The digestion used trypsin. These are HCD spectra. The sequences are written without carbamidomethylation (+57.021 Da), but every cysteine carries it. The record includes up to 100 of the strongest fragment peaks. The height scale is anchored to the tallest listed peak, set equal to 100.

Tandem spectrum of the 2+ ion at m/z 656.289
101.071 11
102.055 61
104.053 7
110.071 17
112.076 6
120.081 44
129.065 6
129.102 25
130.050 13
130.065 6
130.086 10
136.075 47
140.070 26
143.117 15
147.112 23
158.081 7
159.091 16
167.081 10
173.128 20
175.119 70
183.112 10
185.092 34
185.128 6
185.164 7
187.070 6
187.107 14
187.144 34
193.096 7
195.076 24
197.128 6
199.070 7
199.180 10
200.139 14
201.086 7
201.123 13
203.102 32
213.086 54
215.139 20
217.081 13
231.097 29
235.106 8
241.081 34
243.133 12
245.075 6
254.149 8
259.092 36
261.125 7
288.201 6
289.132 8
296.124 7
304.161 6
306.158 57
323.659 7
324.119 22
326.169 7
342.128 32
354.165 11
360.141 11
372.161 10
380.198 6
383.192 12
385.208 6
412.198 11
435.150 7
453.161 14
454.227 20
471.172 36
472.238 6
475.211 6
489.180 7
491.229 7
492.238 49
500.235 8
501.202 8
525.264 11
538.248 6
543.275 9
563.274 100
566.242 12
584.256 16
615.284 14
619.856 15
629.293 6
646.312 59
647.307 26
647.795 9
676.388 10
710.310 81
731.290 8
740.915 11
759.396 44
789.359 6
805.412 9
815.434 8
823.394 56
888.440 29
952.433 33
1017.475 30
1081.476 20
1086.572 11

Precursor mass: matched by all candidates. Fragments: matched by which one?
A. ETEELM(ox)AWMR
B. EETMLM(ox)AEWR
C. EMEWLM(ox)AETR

A.

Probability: 0.99
Peak identities:
- 563.274: y4
- 710.310: y5
- 175.119: y1
- 102.055: a1
- 646.312: y5-CH4SO
- 306.158: y2
- 823.394: y6
- 213.086: b2-H2O
- 492.238: y3
- 759.396: y6-CH4SO
- 471.172: b4-H2O
- 259.092: internal EE
- 241.081: internal EE-H2O
- 952.433: y7
- 342.128: b3-H2O
- 203.102: a2
- 1017.475: y8-CH4SO
- 231.097: b2
- 888.440: y7-CH4SO
- 215.139: internal EL-CO
- 1081.476: y8
- 584.256: b5-H2O
- 159.091: imm. W
- 243.133: internal EL
- 412.198: y6++
- 360.141: b3
- 731.290: b6-H2O
- 289.132: y2-NH3
- 104.053: imm. M
- 489.180: b4
- 261.125: internal LM(ox)
- 475.211: y3-NH3
- 380.198: y6-CH4SO++